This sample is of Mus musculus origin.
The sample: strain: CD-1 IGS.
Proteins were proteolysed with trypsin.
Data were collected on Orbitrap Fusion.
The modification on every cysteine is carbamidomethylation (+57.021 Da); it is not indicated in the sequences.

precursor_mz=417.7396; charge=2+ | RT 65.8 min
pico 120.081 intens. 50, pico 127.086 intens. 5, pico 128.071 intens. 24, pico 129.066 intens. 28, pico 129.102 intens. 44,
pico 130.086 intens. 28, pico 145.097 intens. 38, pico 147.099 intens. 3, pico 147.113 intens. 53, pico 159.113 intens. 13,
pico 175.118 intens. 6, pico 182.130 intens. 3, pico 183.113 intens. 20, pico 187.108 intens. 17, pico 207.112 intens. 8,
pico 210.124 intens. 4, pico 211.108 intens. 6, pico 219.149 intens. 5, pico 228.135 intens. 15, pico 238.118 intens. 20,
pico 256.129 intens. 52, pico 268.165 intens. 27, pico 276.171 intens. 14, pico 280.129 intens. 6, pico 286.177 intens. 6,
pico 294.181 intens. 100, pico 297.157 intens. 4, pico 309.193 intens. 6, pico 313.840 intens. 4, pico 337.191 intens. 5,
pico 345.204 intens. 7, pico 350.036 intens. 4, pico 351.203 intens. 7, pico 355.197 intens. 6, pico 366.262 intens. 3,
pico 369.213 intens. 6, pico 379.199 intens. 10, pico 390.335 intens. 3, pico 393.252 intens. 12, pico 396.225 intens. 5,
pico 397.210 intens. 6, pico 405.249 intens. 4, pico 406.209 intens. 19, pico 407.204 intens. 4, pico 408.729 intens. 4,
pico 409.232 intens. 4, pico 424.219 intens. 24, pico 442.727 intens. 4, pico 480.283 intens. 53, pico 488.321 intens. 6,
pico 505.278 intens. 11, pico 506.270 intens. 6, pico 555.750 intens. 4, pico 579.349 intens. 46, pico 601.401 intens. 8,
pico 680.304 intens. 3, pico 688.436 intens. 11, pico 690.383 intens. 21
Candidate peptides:
#1 (fo)-VQVSVFK: 90%
PTMs: formylation on the N-terminus; Chemical formula: C39H63N9O11; Monoisotopic mass: 833.4647 Da; Precursor error: -0.1 ppm; Matched intensity: 70%; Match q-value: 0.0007; Source protein: Argininosuccinate synthase (Ass1, P16460); Protein's organism: Mus musculus
What each peak is: [(147.113, "y1"), (294.181, "y2"), (393.252, "y3"), (480.283, "y4"), (579.349, "y5"), (128.071, "b1"), (256.129, "b2"), (355.197, "b3"), (129.102, "y1-H2O"), (130.086, "y1-NH3"), (276.171, "y2-H2O"), (690.383, "y6-NH3"), (345.204, "y6-H2O^2+"), (238.118, "b2-H2O"), (337.191, "b3-H2O"), (424.219, "b4-H2O"), (228.135, "a2"), (159.113, "internal-VS-CO"), (187.108, "internal-VS"), (268.165, "internal-VSV-H2O"), (286.177, "internal-VSV"), (120.081, "imm F")]